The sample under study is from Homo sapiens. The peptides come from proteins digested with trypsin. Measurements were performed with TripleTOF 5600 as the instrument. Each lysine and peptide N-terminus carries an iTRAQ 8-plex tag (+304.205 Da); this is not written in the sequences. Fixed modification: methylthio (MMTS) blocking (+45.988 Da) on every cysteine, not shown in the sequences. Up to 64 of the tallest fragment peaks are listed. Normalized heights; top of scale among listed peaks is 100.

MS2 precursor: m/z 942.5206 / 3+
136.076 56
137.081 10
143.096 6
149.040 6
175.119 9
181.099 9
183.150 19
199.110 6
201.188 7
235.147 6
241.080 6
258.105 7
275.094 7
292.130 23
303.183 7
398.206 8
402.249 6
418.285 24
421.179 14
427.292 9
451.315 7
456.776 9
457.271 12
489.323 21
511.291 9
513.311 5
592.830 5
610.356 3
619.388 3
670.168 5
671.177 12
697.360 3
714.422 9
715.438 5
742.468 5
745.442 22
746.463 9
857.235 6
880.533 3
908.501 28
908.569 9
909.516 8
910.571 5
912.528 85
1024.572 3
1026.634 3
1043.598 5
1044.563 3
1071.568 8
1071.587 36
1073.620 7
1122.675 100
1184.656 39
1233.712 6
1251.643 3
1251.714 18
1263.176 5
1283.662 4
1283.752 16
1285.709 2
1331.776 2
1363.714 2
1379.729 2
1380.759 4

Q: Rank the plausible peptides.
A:
1) LAQQYYLVYQEPIPTAQLVQR [confident, 99%]

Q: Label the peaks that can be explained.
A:
- y10, 1122.675
- y8, 912.528
- immonium Y, 136.076
- b7, 1184.656
- b6, 1071.587
- b5, 908.501
- int. QY, 292.130
- b4, 745.442
- y11, 1251.714
- b8, 1283.752
- int. PTAQL, 511.291
- y1, 175.119
- int. PT-18, 181.099
- y6, 714.422
- int. PTAQ, 398.206
- y2, 303.183
- int. PT, 199.110
- y3, 402.249
- y11-18, 1233.712
- y9^2+, 513.311
- int. PTAQLV, 610.356

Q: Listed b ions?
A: b4, b5, b6, b7 and b8.

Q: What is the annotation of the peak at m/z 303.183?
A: The m/z 303.183 peak is y2, meaning the last 2 residues (QR), charge 1+.

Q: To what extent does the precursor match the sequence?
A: The m/z calculates to 942.5216, so the error is -1.1 ppm.

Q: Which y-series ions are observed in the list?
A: y1, y2, y3, y6, y8, y9, y10 and y11.